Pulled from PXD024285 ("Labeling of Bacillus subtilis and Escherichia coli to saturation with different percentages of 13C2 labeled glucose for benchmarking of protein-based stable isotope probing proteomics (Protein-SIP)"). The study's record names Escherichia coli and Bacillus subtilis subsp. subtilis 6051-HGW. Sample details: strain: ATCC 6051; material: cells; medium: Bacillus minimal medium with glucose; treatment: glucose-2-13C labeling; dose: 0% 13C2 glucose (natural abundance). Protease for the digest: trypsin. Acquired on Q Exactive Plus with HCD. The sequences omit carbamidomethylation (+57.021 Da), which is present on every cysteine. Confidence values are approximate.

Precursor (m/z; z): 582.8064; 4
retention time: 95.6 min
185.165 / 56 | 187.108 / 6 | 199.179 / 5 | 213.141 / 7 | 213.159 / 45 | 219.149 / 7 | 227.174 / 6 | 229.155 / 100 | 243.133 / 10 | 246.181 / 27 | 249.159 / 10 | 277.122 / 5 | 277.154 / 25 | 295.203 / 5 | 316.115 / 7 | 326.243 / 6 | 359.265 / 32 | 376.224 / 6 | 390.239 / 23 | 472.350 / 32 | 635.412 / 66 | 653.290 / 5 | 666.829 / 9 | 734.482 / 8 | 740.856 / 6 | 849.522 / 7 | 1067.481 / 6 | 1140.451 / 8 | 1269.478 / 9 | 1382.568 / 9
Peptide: VLLENEEDHLSAEDVYLLVK
Chance of being right: 0.90
Modified residues: none
Formula: C104H166N24O36
Theoretical neutral mass: 2327.1897 Da
Intensity explained: 86%
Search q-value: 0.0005
Protein's organism: Bacillus subtilis
Fragment matches: 229.155 [y2-NH3] | 635.412 [y5] | 185.165 [a2] | 213.159 [b2] | 359.265 [y3] | 472.350 [y4] | 246.181 [y2] | 277.154 [int YL] | 390.239 [int YLL] | 249.159 [int YL-CO] | 243.133 [int LE] | 666.829 [b12-H2O^2] | 734.482 [y6] | 316.115 [int AED] | 376.224 [int VYL] | 227.174 [int LL] | 326.243 [b3] | 199.179 [int LL-CO]